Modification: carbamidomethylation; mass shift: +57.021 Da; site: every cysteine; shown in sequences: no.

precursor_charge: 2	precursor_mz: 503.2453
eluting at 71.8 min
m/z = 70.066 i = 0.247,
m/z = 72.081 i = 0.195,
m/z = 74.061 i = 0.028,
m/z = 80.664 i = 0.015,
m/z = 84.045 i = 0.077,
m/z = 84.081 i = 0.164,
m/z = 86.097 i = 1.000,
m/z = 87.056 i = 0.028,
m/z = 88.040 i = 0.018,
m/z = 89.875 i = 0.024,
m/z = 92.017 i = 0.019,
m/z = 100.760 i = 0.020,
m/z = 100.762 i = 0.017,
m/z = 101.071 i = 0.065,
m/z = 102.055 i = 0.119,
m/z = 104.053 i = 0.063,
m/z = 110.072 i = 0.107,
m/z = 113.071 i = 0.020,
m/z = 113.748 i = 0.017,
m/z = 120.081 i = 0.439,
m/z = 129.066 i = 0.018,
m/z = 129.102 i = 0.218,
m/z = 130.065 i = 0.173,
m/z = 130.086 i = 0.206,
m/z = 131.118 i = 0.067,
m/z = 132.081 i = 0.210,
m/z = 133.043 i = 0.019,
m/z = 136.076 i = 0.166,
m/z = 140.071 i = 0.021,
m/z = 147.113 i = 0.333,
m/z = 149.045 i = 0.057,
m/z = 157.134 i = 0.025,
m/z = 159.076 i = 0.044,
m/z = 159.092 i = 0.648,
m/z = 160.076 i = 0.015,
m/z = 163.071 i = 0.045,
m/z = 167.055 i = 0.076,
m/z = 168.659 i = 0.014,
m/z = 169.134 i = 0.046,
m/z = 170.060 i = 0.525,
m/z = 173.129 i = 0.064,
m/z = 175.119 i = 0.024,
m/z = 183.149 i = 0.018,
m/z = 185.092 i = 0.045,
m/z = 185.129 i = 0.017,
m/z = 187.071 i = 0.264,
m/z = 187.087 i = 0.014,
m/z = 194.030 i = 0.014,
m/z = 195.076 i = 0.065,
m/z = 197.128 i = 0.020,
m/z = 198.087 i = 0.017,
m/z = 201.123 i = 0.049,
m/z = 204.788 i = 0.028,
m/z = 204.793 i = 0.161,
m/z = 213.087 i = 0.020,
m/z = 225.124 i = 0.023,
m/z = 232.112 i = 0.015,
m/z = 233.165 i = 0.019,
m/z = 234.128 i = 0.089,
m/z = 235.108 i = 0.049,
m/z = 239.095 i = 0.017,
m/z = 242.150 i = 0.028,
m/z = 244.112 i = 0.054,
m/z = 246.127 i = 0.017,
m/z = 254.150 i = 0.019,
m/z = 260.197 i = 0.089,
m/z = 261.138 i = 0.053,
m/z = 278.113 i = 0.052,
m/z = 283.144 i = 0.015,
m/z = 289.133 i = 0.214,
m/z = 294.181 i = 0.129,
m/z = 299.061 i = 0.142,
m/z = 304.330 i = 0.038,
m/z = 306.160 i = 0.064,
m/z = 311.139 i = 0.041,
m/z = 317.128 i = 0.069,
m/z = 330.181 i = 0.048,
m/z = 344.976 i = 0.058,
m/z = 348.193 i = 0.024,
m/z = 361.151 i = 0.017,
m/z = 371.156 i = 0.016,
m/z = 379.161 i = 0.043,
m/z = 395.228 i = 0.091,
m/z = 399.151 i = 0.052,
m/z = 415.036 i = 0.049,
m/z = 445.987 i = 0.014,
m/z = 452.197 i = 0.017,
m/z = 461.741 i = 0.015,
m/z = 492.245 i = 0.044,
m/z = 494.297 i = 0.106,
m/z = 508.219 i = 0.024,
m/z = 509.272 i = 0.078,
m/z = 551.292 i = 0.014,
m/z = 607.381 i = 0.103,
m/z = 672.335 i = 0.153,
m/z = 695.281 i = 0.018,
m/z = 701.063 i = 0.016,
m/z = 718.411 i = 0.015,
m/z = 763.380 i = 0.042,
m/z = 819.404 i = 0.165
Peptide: WFYNTFK
Est. probability: 0.99
Precursor error: +0.4 ppm
Share of listed intensity explained: 34%
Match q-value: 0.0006
Measured neutral mass: 1004.476 Da
Marked peaks:
- immonium T, 74.061
- immonium K-NH3, 84.081
- immonium N, 87.056
- immonium F, 120.081
- y1-H2O, 129.102
- y1-NH3, 130.086
- immonium Y, 136.076
- y1, 147.113
- immonium W, 159.092
- y2, 294.181
- a2, 306.160
- internal YNT-H2O, 361.151
- internal YNT, 379.161
- y3, 395.228
- y4-NH3, 492.245
- y4, 509.272
- y5, 672.335
- b5-NH3, 695.281
- y6, 819.404

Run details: Proteins were cut into peptides with trypsin. MS instrument: Q Exactive.